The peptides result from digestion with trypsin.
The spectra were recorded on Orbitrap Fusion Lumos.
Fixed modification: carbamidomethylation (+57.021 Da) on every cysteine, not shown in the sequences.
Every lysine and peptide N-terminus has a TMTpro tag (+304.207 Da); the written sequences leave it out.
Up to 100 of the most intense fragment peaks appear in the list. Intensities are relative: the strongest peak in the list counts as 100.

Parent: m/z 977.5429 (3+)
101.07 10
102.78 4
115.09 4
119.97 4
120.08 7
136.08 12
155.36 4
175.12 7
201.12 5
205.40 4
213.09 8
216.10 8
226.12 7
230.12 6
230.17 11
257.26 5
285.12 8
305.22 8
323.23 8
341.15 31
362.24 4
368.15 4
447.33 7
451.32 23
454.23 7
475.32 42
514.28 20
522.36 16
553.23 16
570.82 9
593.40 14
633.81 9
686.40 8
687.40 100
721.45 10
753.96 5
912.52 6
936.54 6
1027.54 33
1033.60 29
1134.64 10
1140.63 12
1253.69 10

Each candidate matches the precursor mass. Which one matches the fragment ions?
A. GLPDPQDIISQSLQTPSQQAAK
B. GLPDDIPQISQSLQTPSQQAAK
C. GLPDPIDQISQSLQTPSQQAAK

Final answer: A, GLPDPQDIISQSLQTPSQQAAK.

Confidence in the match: 0.99
What each peak is:
451.32 → y1
522.36 → y2
593.40 → y3
721.45 → y4
936.54 → y6
1033.60 → y7
1134.64 → y8
362.24 → b1
475.32 → b2
687.40 → b4
912.52 → b6
1027.54 → b7
1140.63 → b8
1253.69 → b9
447.33 → a2
201.12 → internal-IS
213.09 → internal-PD
216.10 → internal-SQ
226.12 → internal-PQ
230.12 → internal-QT
341.15 → internal-DPQ
454.23 → internal-PQDI
553.23 → internal-PDPQD
101.07 → imm. Q